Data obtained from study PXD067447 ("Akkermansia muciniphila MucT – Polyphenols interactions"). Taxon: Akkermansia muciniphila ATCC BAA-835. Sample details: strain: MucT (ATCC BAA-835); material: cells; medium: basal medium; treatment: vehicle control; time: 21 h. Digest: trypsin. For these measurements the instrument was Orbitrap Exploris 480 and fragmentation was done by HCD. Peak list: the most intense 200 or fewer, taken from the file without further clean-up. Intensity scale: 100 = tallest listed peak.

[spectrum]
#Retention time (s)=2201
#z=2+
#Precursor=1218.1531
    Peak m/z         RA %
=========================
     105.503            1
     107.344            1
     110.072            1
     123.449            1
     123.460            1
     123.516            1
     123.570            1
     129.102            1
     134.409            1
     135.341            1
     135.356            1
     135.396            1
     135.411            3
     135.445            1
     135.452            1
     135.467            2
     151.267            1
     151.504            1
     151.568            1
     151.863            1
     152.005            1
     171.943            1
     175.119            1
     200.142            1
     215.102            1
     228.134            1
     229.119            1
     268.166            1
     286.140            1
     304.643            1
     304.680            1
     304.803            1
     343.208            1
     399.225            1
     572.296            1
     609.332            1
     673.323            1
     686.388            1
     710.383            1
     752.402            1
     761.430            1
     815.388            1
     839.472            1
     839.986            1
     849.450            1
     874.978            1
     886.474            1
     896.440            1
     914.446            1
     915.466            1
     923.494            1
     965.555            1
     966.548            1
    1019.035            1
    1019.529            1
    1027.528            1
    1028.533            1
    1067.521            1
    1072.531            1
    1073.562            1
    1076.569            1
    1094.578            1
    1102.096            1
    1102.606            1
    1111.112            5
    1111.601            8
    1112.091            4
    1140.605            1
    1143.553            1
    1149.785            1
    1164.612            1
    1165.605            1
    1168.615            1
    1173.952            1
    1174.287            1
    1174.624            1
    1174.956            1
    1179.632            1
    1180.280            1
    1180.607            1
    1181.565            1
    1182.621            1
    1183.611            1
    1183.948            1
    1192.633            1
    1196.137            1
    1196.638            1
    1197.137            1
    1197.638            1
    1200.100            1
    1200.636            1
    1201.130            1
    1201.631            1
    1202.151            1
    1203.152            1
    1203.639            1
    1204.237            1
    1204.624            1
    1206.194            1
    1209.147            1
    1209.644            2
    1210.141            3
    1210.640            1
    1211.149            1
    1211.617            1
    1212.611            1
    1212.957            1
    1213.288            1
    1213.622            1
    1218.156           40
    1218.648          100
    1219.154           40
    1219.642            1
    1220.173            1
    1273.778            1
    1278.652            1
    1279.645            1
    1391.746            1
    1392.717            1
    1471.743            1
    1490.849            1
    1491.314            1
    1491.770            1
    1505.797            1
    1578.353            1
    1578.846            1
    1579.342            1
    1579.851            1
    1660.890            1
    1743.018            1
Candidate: VDAIGGSSAGVIINSEVRTSSLFR, probability 99%
PTMs: none | Chemical formula: C104H175N31O36 | Calculated monoisotopic mass: 2434.2816 Da | Mass error: +4.1 ppm | Backbone bonds with an ion: 15 of 23 | Species: Akkermansia muciniphila | Observed mass: 2434.292 Da
Interpreted peaks: y(1) 175.12 | y(5) 609.33 | y(6) 710.38 | y(8) 965.56 | y(9) 1094.58 | y(13) 2+ 761.43 | y(15) 2+ 839.47 | y(16) 2+ 874.98 | y(20) 2+ 1019.04 | y(22) 2+ 1111.11 | y(23) 2+ 1168.62 | b(2) 215.10 | b(3) 286.14 | b(4) 399.23 | b(10) 815.39 | b(11) 914.45 | b(12) 1027.53 | b(13) 1140.61 | y(7)-NH3 849.45 | y(9)-H2O 1076.57 | y(10)-NH3 1164.61 | y(11)-NH3 1278.65 | y(12)-NH3 1391.75 | y(15)-NH3 1660.89 | y(22)-H2O 2+ 1102.10 | y(22)-NH3 2+ 1102.61 | b(11)-H2O 896.44 | precursor-H2O 2+ 1209.15 | precursor-NH3 2+ 1209.64 | int IGG 228.13 | y(20) 2+ isotope 1019.53 | b(12) isotope 1028.53 | y(10)-NH3 isotope 1165.61 | precursor-NH3 2+ isotope 1210.14 | precursor-NH3 2+ 2nd isotope 1210.64 | precursor-NH3 2+ 3rd isotope 1211.15 | y(11)-NH3 isotope 1279.65